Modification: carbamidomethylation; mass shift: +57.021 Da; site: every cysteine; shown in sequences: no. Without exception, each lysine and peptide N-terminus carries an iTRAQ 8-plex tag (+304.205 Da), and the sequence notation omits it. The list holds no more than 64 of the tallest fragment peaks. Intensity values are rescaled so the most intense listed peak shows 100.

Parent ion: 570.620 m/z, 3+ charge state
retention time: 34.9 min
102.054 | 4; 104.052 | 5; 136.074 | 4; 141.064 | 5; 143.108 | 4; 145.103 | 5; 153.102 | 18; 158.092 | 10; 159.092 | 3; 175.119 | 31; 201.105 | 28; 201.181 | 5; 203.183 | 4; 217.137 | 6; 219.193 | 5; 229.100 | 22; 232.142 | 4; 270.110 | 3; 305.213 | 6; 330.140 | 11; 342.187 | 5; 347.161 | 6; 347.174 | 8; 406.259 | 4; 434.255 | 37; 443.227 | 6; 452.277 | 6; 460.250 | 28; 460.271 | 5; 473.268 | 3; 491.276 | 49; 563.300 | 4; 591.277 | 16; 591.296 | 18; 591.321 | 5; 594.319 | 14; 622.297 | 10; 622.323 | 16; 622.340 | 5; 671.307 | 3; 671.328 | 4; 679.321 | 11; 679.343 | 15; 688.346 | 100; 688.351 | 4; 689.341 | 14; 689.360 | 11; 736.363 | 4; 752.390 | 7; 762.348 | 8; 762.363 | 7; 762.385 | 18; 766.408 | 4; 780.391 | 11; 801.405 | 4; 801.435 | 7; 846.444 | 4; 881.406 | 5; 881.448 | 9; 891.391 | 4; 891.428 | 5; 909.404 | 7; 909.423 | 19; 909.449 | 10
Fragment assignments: 175.119 y1 +R, 347.174 y3 +GD, 460.250 y4 +I, 591.296 y5 +M, 688.346 y6 +P, 801.435 y7 +L, 434.255 b1 +E, 491.276 b2 +G, 622.323 b3 +M, 679.343 b4 +G, 780.391 b5 +T, 909.423 b6 +E, 158.092 y1-NH3, 330.140 y3-NH3, 443.227 y4-NH3, 671.328 y6-NH3, 473.268 b2-H2O, 762.385 b5-H2O, 891.428 b6-H2O, 406.259 a1, 594.319 a3, 752.390 a5, 201.105 int. PM-CO, 229.100 int. PM, 342.187 int. LPM, 102.054 imm. E, 104.052 imm. M, 305.213 whole tag
Peptide call: EGMGTELPMIGDR
P(correct): 99%
Modifications: only the fixed ones | Chemical formula: C64[13C]7H120N19[15N]O24S2 | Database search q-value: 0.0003 | Source protein: peptidylprolyl isomerase (FKBP4, A0ABI7Z705) | Protein's organism: Felis catus | Observed mass: 1708.838 Da | Order not shown by the fragments: G11-D12

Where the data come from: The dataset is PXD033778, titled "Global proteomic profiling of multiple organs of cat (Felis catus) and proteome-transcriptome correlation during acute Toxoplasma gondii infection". Derived from Felis catus. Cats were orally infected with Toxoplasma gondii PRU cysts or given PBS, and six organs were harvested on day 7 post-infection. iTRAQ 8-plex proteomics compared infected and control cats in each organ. For digestion, trypsin was used. Acquisition was done on TripleTOF 5600.